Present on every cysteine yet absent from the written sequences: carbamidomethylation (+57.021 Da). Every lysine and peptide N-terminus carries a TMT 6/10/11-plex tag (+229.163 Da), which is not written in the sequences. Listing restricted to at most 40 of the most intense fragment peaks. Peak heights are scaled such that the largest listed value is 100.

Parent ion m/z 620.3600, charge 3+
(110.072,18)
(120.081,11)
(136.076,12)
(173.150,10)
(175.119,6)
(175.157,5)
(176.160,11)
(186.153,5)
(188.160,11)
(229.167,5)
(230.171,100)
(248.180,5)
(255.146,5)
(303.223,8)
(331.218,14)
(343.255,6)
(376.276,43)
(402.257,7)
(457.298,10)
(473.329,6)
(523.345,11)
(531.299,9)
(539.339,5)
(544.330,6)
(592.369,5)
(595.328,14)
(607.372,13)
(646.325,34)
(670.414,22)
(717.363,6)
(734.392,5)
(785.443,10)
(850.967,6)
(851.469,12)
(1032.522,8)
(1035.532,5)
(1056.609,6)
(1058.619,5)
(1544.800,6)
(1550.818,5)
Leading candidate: TAEDAKDFFK, 99%
Chemical formula: C77[13C]12H138N15[15N]3O24 | Calculated monoisotopic mass: 1858.0445 Da | Mass error: +7.3 ppm | Bonds covered: 9 of 9 | Protein: Prefoldin subunit 5 (Pfdn5, Q9WU28) | Location: 95-104 | Taxon: Mus musculus
Assigned peaks: 120.081 imm(F), 230.171 cleaved tag, 303.223 a1, 331.218 b1, 376.276 y1, 402.257 b2, 523.345 y2, 531.299 b3, 544.330 internal-DAK, 595.328 b7^2+, 607.372 y6^2+, 646.325 b4, 670.414 y3, 717.363 b5, 785.443 y4, 1056.609 b6-H2O

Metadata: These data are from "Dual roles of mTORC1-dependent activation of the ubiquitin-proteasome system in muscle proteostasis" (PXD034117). The sample was sourced from Mus musculus. Recorded for this sample: material: skeletal muscle. The proteins underwent trypsin digestion. The peptides were measured on Q Exactive HF.